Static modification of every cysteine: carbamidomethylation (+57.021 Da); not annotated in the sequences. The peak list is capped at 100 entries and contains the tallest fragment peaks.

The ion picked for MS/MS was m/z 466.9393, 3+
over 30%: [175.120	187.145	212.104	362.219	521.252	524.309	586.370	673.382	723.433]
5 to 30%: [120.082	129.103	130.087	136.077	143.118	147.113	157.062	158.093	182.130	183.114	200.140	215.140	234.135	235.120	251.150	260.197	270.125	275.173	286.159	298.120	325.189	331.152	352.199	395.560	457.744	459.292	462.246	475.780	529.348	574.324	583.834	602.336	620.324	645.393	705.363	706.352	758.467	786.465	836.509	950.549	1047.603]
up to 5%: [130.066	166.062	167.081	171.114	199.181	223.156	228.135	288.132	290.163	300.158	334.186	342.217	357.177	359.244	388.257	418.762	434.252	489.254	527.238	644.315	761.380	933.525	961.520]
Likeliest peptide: TLHPNIHGGILAR
How sure: near certain
PTMs: none
Elemental formula: C62H103N21O16
Calculated monoisotopic mass: 1397.7892 Da
Bonds covered: 9 of 12
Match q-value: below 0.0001
Precursor neutral mass: 1397.796 Da
Fragment assignments: 175.120 -> y1 +R | 359.244 -> y3 +LA | 529.348 -> y5 +GI | 586.370 -> y6 +G | 723.433 -> y7 +H | 362.219 -> y7++ | 836.509 -> y8 +I | 418.762 -> y8++ | 950.549 -> y9 +N | 475.780 -> y9++ | 1047.603 -> y10 +P | 524.309 -> y10++ | 395.560 -> y11+++ +H | 215.140 -> b2 +TL | 352.199 -> b3 +H | 158.093 -> y1-NH3 | 342.217 -> y3-NH3 | 933.525 -> y9-NH3 | 334.186 -> b3-H2O | 187.145 -> a2 | 143.118 -> int GI-CO | 171.114 -> int GI | 200.140 -> int NI-CO | 212.104 -> int PN | 223.156 -> int LH-CO | 228.135 -> int NI | 235.120 -> int HP | 251.150 -> int LH | 325.189 -> int PNI | 462.246 -> int LHPN

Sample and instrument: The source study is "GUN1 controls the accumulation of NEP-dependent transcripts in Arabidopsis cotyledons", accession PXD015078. Origin (species): Arabidopsis thaliana. Experimental condition: strain: Col-0; genotype: wild type; material: seedlings (cotyledons); treatment: none (no lincomycin); time: 6 days after sowing; extract: soluble protein fraction. The protein sample was treated with trypsin for digestion. Acquisition instrument: Q Exactive.